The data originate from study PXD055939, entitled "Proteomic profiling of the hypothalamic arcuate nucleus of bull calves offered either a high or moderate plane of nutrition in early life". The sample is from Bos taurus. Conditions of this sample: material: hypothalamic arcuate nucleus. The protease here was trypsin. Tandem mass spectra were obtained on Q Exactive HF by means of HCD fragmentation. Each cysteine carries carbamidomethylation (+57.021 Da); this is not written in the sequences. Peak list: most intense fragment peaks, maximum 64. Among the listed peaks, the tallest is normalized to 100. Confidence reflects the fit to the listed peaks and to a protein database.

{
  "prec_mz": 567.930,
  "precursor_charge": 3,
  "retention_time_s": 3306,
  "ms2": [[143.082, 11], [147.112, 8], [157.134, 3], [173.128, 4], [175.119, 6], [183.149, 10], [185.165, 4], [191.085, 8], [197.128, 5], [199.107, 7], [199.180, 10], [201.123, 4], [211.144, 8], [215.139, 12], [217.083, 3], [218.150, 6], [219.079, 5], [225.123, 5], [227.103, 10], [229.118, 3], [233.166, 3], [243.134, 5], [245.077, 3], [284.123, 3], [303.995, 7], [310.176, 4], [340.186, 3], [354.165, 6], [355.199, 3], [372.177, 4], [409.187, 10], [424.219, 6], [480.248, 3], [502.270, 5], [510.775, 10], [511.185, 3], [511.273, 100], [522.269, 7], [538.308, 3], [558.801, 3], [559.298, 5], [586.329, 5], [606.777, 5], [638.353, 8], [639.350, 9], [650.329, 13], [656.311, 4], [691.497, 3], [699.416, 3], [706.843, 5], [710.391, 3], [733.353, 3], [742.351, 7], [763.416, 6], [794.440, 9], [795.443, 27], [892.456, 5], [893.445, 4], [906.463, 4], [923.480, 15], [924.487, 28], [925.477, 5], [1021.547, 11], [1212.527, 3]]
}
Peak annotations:
| m/z | ion |
|---|---|
| 175.119 | y1 +R |
| 710.391 | y6 |
| 606.777 | y10^2 |
| 656.311 | y11^2 +V |
| 742.351 | y13^2 +AT |
| 219.079 | b2 +SM |
| 733.353 | y13-H2O^2 |
| 191.085 | a2 |
Candidates: {"SMATVDEEEHAVLDR": "90%"}
PTMs: none
Explained intensity: 8%
Bond coverage: 5 of 14
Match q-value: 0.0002
Neutral mass: 1700.768 Da
Residues the ladder does not order: S1-M2, A3-T4, D6-E9, H10-D14
Probably mixed in: LPEGVTINYK [z=2] - y1 147.112, b2 211.144, y2 310.176, b3 340.186, y3 424.219, y5 638.353, y7 794.440, y8 923.480